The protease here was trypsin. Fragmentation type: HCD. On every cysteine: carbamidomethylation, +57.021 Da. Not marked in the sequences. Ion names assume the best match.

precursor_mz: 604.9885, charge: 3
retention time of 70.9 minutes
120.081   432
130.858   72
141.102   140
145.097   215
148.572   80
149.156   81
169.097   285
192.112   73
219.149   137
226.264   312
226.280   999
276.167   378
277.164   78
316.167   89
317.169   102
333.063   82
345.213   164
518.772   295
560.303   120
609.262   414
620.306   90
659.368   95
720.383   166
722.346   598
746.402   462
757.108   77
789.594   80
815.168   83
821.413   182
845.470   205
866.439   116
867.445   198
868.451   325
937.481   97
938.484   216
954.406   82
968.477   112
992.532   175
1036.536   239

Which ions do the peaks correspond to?
y3 +PTK = 345.213; y5 +NT = 560.303; y6 +V = 659.368; y7 +S = 746.402; y8 +V = 845.470; y9 +F = 992.532; b6 = 609.262; b7 +I = 722.346; b8 +V = 821.413; b9 +F = 968.477; immonium F = 120.081

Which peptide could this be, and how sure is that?
1. HVGEADIVFVSVNTPTK, 0.99